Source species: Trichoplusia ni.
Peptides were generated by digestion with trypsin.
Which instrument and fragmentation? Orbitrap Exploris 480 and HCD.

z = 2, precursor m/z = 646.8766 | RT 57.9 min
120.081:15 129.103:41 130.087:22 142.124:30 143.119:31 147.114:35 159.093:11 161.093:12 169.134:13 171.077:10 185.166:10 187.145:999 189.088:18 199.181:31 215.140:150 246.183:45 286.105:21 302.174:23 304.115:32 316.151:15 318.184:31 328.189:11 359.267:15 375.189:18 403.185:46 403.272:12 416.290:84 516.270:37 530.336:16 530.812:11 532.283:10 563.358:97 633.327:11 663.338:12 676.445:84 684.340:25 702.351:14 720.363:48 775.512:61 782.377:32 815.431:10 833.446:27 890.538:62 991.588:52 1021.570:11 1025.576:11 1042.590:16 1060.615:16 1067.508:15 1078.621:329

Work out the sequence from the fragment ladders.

The 2+ precursor at m/z 646.8766 corresponds to a neutral mass of 1291.739 Da.

We read the y series from the C-terminus, starting from water plus a proton (19.018):
y1 147.114: +128.096 = K
y2 246.183: +99.069 = V
y3 359.267: +113.084 = L/I
y4 416.290: +57.023 = G
y5 563.358: +147.068 = F
y6 676.445: +113.087 = L/I
y7 775.512: +99.067 = V
y8 890.538: +115.026 = D
y9 991.588: +101.050 = T
y10 1078.621: +87.033 = S
What remains between the final y ion and the whole peptide (MH+)? 214.12 = a gap that may be L/I + T (this step gives no order)

b series from the N-terminal end, starting value H+ (1.007):
b2 215.140: +214.133 = a gap that may be L/I + T (this step gives no order)
b3 302.174: +87.034 = S

Partial sequence: [214.133 Da]STDVLFGLVK. Mass does not tell L from I, so L stands for either.

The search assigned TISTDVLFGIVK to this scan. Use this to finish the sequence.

TI weighs 214.132, for the gap of 214.133.
Calculated mass 1291.739 Da; observed 1291.739 Da.

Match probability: 0.99
Fragment ions: a2 = 187.145, y10 = 1078.621, b2 = 215.140, y5 = 563.358, y6 = 676.445, y4 = 416.290, y8 = 890.538, y7 = 775.512, y9 = 991.588, internal-STDV = 403.185, y2 = 246.183, y1-18 = 129.103, y1 = 147.114, internal-STD = 304.115, internal-LFG = 318.184, b3 = 302.174, y1-17 = 130.087, internal-STD-18 = 286.105, internal-ST = 189.088, y10-18 = 1060.615, imm F = 120.081, internal-TDV = 316.151, y3 = 359.267, internal-ST-28 = 161.093, internal-DVL = 328.189, y10-18^2+ = 530.812, internal-ST-18 = 171.077